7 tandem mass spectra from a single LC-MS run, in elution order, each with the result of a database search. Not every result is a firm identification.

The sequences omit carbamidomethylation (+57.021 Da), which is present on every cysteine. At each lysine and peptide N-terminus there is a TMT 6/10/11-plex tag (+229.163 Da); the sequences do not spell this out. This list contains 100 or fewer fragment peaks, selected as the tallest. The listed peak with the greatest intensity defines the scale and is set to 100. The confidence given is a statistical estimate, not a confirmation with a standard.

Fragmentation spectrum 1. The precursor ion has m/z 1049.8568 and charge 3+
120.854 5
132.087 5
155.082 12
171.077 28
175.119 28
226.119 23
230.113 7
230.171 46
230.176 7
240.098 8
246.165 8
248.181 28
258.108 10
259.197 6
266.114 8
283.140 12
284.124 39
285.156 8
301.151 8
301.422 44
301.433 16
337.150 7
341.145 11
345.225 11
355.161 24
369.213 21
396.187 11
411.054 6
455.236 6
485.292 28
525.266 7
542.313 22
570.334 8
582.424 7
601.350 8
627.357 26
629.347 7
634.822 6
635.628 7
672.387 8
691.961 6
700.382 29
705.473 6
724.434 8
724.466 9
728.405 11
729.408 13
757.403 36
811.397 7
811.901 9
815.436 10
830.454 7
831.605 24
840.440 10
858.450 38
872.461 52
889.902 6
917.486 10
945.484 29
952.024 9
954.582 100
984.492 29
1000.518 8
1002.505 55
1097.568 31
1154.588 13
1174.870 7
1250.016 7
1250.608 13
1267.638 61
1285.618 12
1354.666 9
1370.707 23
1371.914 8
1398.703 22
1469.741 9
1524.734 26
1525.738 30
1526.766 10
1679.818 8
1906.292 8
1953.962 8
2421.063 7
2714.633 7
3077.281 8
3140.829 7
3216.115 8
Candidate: GPTGSAGTSGP(ox)P(ox)GLAGPP(ox)GSP(ox)GPQGSTGPQGIR
P(correct): 70%
Alternatives: something unlisted (30%)
Neutral mass: 3146.549 Da
Fragment annotation: 175.119 (y1+); 345.225 (y3+); 570.334 (y5+); 627.357 (y6+); 728.405 (y7+); 815.436 (y8+); 872.461 (y9+); 1000.518 (y10+); 1097.568 (y11+); 1154.588 (y12+); 1267.638 (y13+); 1354.666 (y14+); 1524.734 (y16+); 811.397 (y17++); 485.292 (b3+); 542.313 (b4+); 629.347 (b5+); 700.382 (b6+); 757.403 (b7+); 858.450 (b8+); 945.484 (b9+); 1002.505 (b10+); 1285.618 (b13+); 1398.703 (b14+); 1469.741 (b15+); 1526.766 (b16+); 1250.608 (y13-NH3+); 840.440 (b8-H2O+); 984.492 (b10-H2O+); 259.197 (a1+); 601.350 (a5+); 672.387 (a6+); 729.408 (a7+); 830.454 (a8+); 917.486 (a9+); 1370.707 (a14+); 155.082 (int. GP); 171.077 (int. GP(ox)); 226.119 (int. PQ); 230.113 (int. AGT); 240.098 (int. SGP(ox)-H2O); 258.108 (int. SGP(ox)); 283.140 (int. GPQ); 284.124 (int. GP(ox)P(ox)); 341.145 (int. GP(ox)P(ox)G); 355.161 (int. PP(ox)GS); 396.187 (int. P(ox)GPQ); 525.266 (int. P(ox)P(ox)GLAG); 230.171 (tag ion); 811.901 (y17++ iso1); 1525.738 (y16+ iso1)

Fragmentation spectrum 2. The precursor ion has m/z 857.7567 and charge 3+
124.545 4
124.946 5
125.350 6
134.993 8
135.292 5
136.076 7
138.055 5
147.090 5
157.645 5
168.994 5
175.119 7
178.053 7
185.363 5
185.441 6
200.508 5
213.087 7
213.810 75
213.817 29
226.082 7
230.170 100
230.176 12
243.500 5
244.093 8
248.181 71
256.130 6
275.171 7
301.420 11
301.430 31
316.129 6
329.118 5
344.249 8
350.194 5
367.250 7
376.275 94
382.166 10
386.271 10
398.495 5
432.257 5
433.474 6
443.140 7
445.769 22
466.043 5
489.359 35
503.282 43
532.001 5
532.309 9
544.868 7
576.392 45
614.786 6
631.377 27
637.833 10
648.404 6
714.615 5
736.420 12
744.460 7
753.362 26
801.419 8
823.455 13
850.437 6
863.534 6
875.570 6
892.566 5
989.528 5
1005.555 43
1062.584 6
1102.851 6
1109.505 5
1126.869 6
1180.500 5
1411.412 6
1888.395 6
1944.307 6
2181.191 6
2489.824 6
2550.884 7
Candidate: RYVLEDGPDDDENSCSLK with an M+1 precursor
P(correct): 98%
PTMs: only the fixed ones
Neutral mass: 2570.248 Da (M+1 peak)
Fragment annotation: 376.275 (y1+); 489.359 (y2+); 576.392 (y3+); 736.420 (y4+); 823.455 (y5+); 386.271 (b1+); 275.171 (b2++); 648.404 (b3+); 445.769 (b5++); 1005.555 (b6+); 503.282 (b6++); 1062.584 (b7+); 637.833 (b9++); 532.309 (b2-NH3+); 631.377 (b3-NH3+); 744.460 (b4-NH3+); 443.140 (int. PDDD); 136.076 (Y immonium); 230.170 (tag ion)

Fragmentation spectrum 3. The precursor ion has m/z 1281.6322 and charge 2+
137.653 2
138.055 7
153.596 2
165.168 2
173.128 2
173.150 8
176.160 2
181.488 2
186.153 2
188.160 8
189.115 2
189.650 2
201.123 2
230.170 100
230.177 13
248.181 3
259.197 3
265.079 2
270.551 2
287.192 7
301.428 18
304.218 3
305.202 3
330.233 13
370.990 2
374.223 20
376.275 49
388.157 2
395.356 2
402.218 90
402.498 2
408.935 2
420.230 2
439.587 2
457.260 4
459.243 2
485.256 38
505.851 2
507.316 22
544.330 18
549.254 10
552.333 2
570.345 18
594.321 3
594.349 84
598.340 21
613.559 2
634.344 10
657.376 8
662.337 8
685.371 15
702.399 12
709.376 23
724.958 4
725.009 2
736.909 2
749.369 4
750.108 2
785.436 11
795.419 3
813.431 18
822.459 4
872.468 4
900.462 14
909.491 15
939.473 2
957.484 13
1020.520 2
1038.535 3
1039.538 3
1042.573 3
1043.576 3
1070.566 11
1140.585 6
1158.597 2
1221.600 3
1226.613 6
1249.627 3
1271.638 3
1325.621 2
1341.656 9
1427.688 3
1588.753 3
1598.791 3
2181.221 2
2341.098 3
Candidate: GDM(ox)ISQSGLSNSTESLDSMK with an M+1 precursor
P(correct): 95%
PTMs: oxidation on M3
Neutral mass: 2561.250 Da (M+1 peak)
Fragment annotation: 376.275 (y1+); 507.316 (y2+); 594.349 (y3+); 709.376 (y4+); 822.459 (y5+); 909.491 (y6+); 1038.535 (y7+); 1226.613 (y9+); 1427.688 (y11+); 287.192 (b1+); 402.218 (b2+); 549.254 (b3+); 662.337 (b4+); 749.369 (b5+); 1221.600 (b10+); 1020.520 (y7-H2O+); 485.256 (b3-CH4SO+); 598.340 (b4-CH4SO+); 685.371 (b5-CH4SO+); 813.431 (b6-CH4SO+); 900.462 (b7-CH4SO+); 957.484 (b8-CH4SO+); 1070.566 (b9-CH4SO+); 1271.638 (b11-CH4SO+); 259.197 (a1+); 374.223 (a2+); 634.344 (a4+); 173.128 (int. IS-CO); 201.123 (int. IS); 230.170 (tag ion); 1039.538 (y7+ iso1)

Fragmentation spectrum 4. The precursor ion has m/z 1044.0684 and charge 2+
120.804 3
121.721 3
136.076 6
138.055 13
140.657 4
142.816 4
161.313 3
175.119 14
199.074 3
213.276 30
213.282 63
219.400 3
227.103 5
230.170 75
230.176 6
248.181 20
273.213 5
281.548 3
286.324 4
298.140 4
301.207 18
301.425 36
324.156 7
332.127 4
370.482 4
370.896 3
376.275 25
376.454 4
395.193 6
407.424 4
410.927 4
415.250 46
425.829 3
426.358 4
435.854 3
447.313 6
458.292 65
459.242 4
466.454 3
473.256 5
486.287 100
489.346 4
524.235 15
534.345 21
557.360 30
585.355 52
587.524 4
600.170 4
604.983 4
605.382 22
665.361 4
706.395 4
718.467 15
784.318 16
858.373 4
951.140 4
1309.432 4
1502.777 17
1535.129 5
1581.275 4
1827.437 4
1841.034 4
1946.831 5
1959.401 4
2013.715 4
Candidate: ANAVPPEAEMELASAK with an M+1 precursor
P(correct): 99%
PTMs: only the fixed ones
Neutral mass: 2086.122 Da (M+1 peak)
Fragment annotation: 376.275 (y1+); 447.313 (y2+); 534.345 (y3+); 605.382 (y4+); 718.467 (y5+); 301.207 (b1+); 415.250 (b2+); 486.287 (b3+); 585.355 (b4+); 273.213 (a1+); 458.292 (a3+); 557.360 (a4+); 227.103 (int. PE); 298.140 (int. PEA); 324.156 (int. PPE); 332.127 (int. AEM); 395.193 (int. PPEA); 524.235 (int. PPEAE); 230.170 (tag ion)

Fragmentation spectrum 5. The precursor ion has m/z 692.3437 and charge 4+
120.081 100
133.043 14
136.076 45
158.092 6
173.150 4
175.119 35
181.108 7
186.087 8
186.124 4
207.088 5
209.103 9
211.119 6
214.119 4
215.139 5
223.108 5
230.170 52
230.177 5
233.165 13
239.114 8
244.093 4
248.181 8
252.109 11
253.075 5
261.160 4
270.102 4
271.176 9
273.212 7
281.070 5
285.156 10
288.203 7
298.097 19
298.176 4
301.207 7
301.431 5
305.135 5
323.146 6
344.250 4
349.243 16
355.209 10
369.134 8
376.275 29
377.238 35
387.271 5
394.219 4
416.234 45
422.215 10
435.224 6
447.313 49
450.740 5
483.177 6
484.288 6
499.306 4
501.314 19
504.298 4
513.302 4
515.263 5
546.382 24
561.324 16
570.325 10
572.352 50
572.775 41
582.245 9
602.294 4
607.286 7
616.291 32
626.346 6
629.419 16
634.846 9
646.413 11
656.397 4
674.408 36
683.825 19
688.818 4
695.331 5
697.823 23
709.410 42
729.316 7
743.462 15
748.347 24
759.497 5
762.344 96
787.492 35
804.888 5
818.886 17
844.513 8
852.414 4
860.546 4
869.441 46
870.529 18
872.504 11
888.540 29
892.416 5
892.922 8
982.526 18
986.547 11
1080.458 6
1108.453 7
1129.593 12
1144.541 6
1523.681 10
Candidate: ADARQEEDSYEIFICHANVIR with an M+1 precursor
P(correct): 99%
PTMs: only the fixed ones
Neutral mass: 2765.346 Da (M+1 peak)
Fragment annotation: 175.119 (y1+); 288.203 (y2+); 387.271 (y3+); 501.314 (y4+); 572.352 (y5+); 709.410 (y6+); 355.209 (y6++); 869.441 (y7+); 435.224 (y7++); 982.526 (y8+); 1129.593 (y9+); 301.207 (b1+); 416.234 (b2+); 450.740 (b6++); 515.263 (b7++); 1144.541 (b8+); 572.775 (b8++); 616.291 (b9++); 697.823 (b10++); 1523.681 (b11+); 762.344 (b11++); 818.886 (b12++); 892.416 (b13++); 158.092 (y1-NH3+); 271.176 (y2-NH3+); 484.288 (y4-NH3+); 852.414 (y7-NH3+); 626.346 (b4-NH3+); 607.286 (b9-H2O++); 688.818 (b10-H2O++); 273.212 (a1+); 181.108 (int. HA-CO); 186.087 (int. AN); 186.124 (int. NV-CO); 209.103 (int. HA); 214.119 (int. NV); 233.165 (int. IF-CO); 261.160 (int. IF); 270.102 (int. CH-CO); 285.156 (int. ANV); 298.097 (int. CH); 323.146 (int. HAN); 369.134 (int. CHA); 422.215 (int. HANV); 483.177 (int. CHAN); 120.081 (F immonium); 133.043 (C(cam) immonium); 136.076 (Y immonium); 230.170 (tag ion); 892.922 (b13++ iso1)

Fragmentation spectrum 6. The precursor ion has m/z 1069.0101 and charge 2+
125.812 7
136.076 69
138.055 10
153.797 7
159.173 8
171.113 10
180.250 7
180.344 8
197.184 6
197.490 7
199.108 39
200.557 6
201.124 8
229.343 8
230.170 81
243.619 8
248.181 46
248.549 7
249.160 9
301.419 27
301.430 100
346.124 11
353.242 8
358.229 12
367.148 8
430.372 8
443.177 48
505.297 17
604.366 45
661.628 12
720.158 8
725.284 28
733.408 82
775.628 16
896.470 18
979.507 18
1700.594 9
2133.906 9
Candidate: QFVEYTCPTEDIYLE with an M+1 precursor
P(correct): 80%
Alternatives: something unlisted (20%)
Neutral mass: 2136.006 Da (M+1 peak)
Fragment annotation: 358.229 (b1+); 505.297 (b2+); 604.366 (b3+); 733.408 (b4+); 896.470 (b5+); 979.507 (b6-H2O+); 346.124 (int. TED); 443.177 (int. PTED); 136.076 (Y immonium); 230.170 (tag ion)

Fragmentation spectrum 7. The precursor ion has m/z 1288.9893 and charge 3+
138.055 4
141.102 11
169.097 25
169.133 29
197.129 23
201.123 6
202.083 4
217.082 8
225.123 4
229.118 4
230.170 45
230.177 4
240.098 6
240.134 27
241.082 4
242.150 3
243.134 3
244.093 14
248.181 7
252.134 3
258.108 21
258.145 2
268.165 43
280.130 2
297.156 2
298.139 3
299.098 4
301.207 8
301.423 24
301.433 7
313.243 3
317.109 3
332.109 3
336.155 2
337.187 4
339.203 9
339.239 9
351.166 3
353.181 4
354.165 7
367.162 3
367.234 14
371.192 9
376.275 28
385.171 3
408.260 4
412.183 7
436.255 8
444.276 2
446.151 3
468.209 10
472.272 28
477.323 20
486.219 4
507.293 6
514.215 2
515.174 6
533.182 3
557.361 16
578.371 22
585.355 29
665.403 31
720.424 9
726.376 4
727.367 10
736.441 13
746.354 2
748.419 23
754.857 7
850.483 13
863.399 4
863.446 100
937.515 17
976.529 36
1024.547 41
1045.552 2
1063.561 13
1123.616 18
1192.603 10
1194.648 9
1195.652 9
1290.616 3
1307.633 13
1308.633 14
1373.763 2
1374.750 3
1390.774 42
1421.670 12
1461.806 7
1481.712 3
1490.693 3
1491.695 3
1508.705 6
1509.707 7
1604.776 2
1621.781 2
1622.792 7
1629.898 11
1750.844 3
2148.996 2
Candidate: AGNLYDISEDNSLQELDQPAAPVAVSSNASTTK with an M+1 precursor
P(correct): 60%
Alternatives: AGNLYDISEDNSLQ(deam)ELDQPAAPVAVSSNASTTK (30%); AGNLYDISEDNSLQELDQ(deam)PAAPVAVSSNASTTK (10%)
Neutral mass: 3863.946 Da (M+1 peak)
Fragment annotation for the first candidate: 376.275 (y1+); 477.323 (y2+); 578.371 (y3+); 665.403 (y4+); 736.441 (y5+); 850.483 (y6+); 937.515 (y7+); 1024.547 (y8+); 1123.616 (y9+); 1194.648 (y10+); 1390.774 (y12+); 1461.806 (y13+); 1629.898 (y15+); 301.207 (b1+); 472.272 (b3+); 585.355 (b4+); 748.419 (b5+); 863.446 (b6+); 976.529 (b7+); 1063.561 (b8+); 1192.603 (b9+); 1307.633 (b10+); 1421.670 (b11+); 1508.705 (b12+); 1621.781 (b13+); 1045.552 (b8-H2O+); 1490.693 (b12-H2O+); 1604.776 (b13-NH3+); 444.276 (a3+); 557.361 (a4+); 720.424 (a5+); 141.102 (int. PA-CO); 169.097 (int. PA); 169.133 (int. PV-CO); 197.129 (int. PV); 201.123 (int. IS); 202.083 (int. NS); 217.082 (int. SE); 225.123 (int. EL-H2O); 229.118 (int. DI); 240.098 (int. QE-H2O); 240.134 (int. PAA); 242.150 (int. LQ); 243.134 (int. EL); 244.093 (int. DQ); 258.108 (int. QE); 258.145 (int. AVS); 268.165 (int. APV); 297.156 (int. QPA); 299.098 (int. DNS-H2O); 317.109 (int. DNS); 332.109 (int. SED); 337.187 (int. PAAP); 339.203 (int. AAPV); 353.181 (int. LQE-H2O); 367.234 (int. PVAV); 371.192 (int. LQE); 412.183 (int. DQPA); 436.255 (int. PAAPV); 446.151 (int. SEDN); 486.219 (int. QELD); 507.293 (int. PAAPVA); 230.170 (tag ion); 1195.652 (y10+ iso1); 1308.633 (b10+ iso1); 1491.695 (b12-H2O+ iso1); 1509.707 (b12+ iso1); 1622.792 (b13+ iso1)

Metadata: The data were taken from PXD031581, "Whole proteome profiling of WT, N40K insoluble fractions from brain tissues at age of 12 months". Sample from Mus musculus. Experimental condition: run type: fraction series; material: hippocampus; time: 12 months of age; extract: RIPA-insoluble fraction (8 M urea, 2% SDS); tmt mix: wild type and N40K transgenic; fraction: 32. Proteolytic enzyme: trypsin. Data were collected with HCD fragmentation on Q Exactive HF.